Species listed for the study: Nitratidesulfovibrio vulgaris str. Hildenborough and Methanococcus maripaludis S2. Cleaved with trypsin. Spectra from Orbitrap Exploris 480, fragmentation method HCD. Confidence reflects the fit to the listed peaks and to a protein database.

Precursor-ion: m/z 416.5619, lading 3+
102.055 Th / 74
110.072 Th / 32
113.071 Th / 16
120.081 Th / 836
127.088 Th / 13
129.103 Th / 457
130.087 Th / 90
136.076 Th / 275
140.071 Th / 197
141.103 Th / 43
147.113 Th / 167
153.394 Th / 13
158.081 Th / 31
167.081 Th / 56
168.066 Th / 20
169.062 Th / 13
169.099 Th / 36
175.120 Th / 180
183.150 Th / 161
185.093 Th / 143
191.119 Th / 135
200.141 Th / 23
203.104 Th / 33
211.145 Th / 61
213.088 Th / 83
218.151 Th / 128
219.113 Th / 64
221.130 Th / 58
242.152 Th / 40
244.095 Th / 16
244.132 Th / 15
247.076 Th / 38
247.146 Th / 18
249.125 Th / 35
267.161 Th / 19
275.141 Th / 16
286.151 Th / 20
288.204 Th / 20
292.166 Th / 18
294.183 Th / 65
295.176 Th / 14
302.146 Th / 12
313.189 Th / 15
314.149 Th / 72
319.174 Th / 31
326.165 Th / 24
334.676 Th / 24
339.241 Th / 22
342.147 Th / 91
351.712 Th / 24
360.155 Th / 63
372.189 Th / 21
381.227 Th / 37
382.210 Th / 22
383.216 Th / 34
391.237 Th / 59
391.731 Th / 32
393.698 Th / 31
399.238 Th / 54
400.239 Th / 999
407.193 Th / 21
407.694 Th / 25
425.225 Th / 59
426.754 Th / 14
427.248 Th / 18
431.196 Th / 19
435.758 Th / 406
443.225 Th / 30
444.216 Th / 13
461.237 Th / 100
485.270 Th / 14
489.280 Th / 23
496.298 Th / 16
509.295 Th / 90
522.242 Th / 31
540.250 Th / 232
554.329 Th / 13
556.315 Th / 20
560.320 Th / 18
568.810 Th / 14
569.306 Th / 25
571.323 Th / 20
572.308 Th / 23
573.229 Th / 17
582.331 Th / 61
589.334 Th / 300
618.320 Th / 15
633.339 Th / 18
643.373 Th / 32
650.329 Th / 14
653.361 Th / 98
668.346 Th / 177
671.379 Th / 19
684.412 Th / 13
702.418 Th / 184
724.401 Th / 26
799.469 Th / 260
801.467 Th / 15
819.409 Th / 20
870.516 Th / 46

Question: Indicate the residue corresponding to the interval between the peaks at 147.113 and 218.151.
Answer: For a gap of 71.038, the match is alanine (A), with residue mass 71.037.

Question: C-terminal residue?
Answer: Residue: lysine (K).

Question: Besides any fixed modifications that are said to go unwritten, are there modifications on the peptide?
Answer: Modifications to report: none.

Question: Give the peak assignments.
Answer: 147.113 y1 +K, 218.151 y2 +A, 461.237 y4 +NE, 589.334 y5 +K, 702.418 y6 +I, 351.712 y6^2+, 799.469 y7 +P, 400.239 y7^2+, 870.516 y8 +A, 435.758 y8^2+, 509.295 y9^2+ +F, 129.103 y1-H2O, 130.087 y1-NH3, 200.141 y2-H2O, 443.225 y4-H2O, 571.323 y5-H2O, 572.308 y5-NH3, 684.412 y6-H2O, 391.237 y7-H2O^2+, 426.754 y8-H2O^2+, 427.248 y8-NH3^2+, 213.088 b2-H2O, 360.155 b3-H2O, 431.196 b4-H2O, 102.055 a1, 203.104 a2, 141.103 internal-AP-CO, 169.099 internal-AP, 183.150 internal-PI-CO, 191.119 internal-FA-CO, 211.145 internal-PI, 219.113 internal-FA, 221.130 internal-TF-CO, 244.095 internal-NE, 249.125 internal-TF, 339.241 internal-PIK, 372.189 internal-KNE, 485.270 internal-IKNE, 582.331 internal-PIKNE, 653.361 internal-PIKNEA, 120.081 F immonium

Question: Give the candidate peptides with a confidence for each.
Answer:
1) ETFAPIKNEAK | confident
Probable second peptide in the scan: LREYAEGISGR (3+), giving 175.120 y1, 319.174 y3, 399.238 b3, 489.280 y5, 618.320 y6, 633.339 b5